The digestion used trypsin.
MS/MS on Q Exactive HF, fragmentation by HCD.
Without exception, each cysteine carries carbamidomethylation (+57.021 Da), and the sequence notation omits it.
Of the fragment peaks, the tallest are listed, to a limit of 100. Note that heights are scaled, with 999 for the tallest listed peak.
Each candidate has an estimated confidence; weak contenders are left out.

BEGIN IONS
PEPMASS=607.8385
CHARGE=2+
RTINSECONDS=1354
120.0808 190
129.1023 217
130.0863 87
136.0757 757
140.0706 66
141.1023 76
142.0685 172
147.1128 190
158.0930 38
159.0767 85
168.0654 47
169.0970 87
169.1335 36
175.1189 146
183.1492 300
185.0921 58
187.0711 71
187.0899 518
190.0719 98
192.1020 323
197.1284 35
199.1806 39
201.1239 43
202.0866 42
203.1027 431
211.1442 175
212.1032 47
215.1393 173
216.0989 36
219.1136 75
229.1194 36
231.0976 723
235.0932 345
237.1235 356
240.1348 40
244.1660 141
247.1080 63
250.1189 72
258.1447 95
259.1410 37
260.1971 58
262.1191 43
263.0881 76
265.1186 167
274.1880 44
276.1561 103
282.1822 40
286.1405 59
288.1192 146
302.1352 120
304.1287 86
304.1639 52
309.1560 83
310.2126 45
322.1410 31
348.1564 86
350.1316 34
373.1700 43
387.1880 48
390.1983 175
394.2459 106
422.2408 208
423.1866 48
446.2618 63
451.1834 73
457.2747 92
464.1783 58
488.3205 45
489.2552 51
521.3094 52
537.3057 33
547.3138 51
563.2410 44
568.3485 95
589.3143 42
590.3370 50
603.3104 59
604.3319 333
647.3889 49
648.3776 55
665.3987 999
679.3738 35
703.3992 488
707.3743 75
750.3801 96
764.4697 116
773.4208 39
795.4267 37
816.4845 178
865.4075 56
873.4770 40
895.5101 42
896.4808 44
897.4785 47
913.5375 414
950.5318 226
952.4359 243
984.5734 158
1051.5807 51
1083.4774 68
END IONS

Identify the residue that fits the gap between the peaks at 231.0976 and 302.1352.
That is a gap of 71.0376, so it matches alanine (A) (residue mass 71.0371).

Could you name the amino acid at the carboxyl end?
The residue is lysine (K).

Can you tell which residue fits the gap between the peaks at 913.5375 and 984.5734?
Gap: 71.0359 | Match: alanine (A) | Residue mass: 71.0371

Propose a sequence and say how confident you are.
1) TEAPIVGTGIEK - very likely

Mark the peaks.
129.1023 -> y1-H2O; 130.0863 -> y1-NH3; 147.1128 -> y1; 203.1027 -> a2; 216.0989 -> int GTG; 231.0976 -> b2; 258.1447 -> y2-H2O; 276.1561 -> y2; 282.1822 -> int API; 302.1352 -> b3; 310.2126 -> int PIV; 446.2618 -> y4; 457.2747 -> y9 2+; 547.3138 -> y5; 604.3319 -> y6; 703.3992 -> y7; 816.4845 -> y8; 913.5375 -> y9; 984.5734 -> y10
Likely co-fragmented peptide: YTGEVPPNLPK [z=2] - 244.1660 -> y2; 265.1186 -> b2; 322.1410 -> b3; 451.1834 -> b4; 568.3485 -> y5; 665.3987 -> y6; 764.4697 -> y7; 950.5318 -> y9; 1051.5807 -> y10